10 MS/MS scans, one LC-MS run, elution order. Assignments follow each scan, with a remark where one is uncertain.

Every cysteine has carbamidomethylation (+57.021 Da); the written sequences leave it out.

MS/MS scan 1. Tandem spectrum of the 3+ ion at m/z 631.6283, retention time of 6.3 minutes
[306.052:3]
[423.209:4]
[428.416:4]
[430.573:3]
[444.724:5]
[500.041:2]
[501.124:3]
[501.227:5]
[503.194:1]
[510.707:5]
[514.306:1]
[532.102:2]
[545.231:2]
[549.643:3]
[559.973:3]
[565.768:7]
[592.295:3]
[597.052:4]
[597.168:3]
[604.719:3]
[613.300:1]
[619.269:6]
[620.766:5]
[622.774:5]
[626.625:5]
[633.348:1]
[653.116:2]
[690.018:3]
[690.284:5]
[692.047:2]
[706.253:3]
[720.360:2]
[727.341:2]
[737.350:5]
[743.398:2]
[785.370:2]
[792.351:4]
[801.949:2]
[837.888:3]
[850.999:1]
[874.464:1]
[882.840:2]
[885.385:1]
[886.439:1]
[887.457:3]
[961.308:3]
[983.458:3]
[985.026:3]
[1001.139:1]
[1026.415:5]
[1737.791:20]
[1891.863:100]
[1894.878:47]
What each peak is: -
Call: not identified

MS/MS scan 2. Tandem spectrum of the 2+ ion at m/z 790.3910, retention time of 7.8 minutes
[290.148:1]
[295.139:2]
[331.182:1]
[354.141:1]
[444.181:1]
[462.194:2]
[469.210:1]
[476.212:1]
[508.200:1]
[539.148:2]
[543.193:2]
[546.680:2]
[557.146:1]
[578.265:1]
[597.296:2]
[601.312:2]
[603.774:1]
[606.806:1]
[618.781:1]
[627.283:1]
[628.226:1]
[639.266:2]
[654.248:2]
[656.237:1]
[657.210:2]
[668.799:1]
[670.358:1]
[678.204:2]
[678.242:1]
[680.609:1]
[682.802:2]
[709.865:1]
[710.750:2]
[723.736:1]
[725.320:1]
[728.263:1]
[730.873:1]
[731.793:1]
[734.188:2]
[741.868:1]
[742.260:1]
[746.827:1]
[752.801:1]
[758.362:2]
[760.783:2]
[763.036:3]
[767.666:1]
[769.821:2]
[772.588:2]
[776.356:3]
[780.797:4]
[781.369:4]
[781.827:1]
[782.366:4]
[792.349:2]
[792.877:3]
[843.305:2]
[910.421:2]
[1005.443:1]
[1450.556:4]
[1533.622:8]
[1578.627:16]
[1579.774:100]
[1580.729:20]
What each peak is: -
Call: no confident match

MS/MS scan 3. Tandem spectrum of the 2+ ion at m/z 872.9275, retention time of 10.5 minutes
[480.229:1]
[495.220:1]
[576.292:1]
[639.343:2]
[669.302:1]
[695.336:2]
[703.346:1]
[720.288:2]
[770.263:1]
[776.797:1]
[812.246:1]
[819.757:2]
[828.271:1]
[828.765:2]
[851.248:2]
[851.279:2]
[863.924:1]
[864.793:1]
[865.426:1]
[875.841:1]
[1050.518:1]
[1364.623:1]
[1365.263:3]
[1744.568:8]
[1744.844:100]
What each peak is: -
Call: no peptide assigned

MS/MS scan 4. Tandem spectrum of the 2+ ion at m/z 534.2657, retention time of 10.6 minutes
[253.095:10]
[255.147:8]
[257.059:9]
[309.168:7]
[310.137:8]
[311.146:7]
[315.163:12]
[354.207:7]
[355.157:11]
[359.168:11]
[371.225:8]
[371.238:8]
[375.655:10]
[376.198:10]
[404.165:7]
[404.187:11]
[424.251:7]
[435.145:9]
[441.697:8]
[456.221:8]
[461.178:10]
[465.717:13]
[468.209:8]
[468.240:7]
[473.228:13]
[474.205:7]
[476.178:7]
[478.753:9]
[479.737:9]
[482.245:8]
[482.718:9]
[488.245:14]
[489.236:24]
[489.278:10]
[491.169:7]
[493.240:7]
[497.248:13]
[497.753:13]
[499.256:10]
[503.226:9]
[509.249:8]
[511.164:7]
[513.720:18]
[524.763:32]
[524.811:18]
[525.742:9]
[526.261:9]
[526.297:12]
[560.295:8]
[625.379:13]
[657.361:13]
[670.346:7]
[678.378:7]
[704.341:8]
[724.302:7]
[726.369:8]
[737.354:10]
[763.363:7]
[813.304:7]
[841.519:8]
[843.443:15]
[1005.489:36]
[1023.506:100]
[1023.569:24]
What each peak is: -
Call: not identified

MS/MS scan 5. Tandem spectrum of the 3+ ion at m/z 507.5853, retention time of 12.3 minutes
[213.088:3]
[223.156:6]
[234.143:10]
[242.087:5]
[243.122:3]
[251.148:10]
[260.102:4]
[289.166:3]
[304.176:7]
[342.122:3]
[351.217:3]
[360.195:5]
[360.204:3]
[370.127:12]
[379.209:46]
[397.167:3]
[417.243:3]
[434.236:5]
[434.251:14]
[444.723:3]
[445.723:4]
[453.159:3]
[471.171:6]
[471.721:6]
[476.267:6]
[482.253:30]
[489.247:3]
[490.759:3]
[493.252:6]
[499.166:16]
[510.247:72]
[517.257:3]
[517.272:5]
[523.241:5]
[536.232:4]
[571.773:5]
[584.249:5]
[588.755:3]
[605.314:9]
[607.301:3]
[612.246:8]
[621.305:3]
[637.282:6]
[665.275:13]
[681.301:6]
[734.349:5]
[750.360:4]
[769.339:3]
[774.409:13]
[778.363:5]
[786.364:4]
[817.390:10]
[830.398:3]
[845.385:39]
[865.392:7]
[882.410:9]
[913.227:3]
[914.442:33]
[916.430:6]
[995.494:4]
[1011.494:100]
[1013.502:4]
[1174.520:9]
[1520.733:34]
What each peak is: -
Call: no peptide assigned

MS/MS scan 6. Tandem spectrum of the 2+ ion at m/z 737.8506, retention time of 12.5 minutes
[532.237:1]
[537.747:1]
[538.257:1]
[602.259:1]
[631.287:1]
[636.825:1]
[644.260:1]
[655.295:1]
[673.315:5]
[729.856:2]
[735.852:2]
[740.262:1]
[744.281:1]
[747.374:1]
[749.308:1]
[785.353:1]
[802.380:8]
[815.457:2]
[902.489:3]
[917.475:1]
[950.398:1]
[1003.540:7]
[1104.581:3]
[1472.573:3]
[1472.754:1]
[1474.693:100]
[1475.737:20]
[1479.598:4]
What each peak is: -
Call: none found

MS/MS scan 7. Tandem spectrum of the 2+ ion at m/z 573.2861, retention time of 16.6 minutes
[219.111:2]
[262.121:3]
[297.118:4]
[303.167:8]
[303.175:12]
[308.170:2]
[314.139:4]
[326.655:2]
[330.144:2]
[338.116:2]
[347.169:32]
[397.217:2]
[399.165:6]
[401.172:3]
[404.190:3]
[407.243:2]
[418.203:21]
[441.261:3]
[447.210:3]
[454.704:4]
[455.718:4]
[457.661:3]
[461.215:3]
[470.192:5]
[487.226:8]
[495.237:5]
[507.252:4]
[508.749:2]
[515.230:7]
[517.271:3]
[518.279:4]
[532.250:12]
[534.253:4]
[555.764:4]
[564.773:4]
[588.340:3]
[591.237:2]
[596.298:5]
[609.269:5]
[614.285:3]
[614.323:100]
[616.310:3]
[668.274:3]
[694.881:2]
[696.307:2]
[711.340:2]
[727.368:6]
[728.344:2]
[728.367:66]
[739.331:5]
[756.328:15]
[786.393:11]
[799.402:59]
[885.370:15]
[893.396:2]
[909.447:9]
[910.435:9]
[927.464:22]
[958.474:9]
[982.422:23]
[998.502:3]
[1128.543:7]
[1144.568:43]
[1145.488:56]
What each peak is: -
Call: no peptide assigned

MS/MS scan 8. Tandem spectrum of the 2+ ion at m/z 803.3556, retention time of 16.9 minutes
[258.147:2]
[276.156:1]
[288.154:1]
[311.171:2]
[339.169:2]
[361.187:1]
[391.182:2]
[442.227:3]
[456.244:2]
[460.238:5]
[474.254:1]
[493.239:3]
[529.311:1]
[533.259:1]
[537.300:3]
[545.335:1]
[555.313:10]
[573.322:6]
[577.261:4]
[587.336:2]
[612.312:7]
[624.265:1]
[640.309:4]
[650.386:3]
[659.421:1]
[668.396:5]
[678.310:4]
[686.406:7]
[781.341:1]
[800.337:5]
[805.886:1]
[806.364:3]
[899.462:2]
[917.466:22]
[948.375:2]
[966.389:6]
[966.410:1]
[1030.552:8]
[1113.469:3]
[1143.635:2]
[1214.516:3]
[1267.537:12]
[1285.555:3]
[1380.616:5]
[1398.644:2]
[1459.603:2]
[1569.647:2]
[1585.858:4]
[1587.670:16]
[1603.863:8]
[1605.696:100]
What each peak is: -
Call: no confident match
A peptide near this m/z would explain some peaks: VSTATILPSTVTAGER (2+, m/z 801.94): b3 288.15, b5 460.24, b6 573.32, b7 686.41, y9 917.47, y10 1030.55, y11 1143.64

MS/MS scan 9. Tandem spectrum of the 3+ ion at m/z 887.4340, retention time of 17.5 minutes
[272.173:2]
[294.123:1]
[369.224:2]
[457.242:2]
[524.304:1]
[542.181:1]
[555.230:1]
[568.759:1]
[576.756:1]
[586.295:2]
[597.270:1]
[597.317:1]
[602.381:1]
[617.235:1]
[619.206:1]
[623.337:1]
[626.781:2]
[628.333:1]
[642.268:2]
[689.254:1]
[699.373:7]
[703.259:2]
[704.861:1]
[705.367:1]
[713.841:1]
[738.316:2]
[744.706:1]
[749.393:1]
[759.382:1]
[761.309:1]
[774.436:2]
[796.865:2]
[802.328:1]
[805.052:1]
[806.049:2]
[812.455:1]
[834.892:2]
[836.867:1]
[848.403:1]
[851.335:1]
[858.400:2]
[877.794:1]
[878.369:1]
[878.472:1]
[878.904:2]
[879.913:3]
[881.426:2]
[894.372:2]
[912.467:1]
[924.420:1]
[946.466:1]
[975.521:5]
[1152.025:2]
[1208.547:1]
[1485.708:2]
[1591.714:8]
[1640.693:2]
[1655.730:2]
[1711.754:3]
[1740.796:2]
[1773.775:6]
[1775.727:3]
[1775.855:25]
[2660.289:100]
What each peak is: -
Call: not identified

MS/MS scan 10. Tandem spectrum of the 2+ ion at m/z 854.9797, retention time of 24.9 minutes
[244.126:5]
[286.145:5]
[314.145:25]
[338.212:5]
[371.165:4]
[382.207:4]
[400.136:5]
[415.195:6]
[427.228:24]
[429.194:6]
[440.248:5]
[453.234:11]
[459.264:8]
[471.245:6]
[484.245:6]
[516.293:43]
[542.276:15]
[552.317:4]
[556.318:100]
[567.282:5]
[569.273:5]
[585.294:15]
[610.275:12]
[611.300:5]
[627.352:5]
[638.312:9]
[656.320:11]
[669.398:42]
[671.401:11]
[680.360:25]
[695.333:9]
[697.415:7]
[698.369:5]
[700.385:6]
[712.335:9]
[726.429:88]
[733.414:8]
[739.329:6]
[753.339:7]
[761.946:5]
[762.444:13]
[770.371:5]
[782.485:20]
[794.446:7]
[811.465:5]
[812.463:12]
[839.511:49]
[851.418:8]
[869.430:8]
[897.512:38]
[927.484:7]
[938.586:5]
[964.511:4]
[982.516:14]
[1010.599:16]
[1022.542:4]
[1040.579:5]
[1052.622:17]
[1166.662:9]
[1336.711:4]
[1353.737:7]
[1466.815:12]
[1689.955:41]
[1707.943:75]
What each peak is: {"y4": 516.29, "y6 +PL": 726.43, "y7 +L": 839.51, "y8 +V": 938.59, "y10 +GG": 1052.62, "y11 +N": 1166.66, "y14²⁺ +LDA": 733.41, "b4": 471.25, "b5 +A": 542.28, "b6 +N": 656.32, "b8 +GG": 770.37, "b9 +V": 869.43, "b10 +L": 982.52, "b4-H2O": 453.23, "b6-H2O": 638.31, "b7-H2O": 695.33, "b8-NH3": 753.34, "b9-H2O": 851.42, "b10-H2O": 964.51, "parent": 1707.94, "int. PLPMI": 552.32}
Call: EILDANGGVLPLPMIR picked at isotope +1 [0.90]
Order not shown by the fragments: E1-I2, L3-D4, P11-L12, P13-R16

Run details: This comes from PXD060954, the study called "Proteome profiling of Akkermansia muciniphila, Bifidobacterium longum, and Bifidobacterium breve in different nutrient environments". Organism(s): Akkermansia muciniphila ATCC BAA-835. Recorded for this sample: strain: ATCC BAA-835; treatment: monoculture; medium: BHI base medium; material: cell pellet; time: 24 h. The digest was prepared with trypsin. The experiment used timsTOF Pro as its mass spectrometer.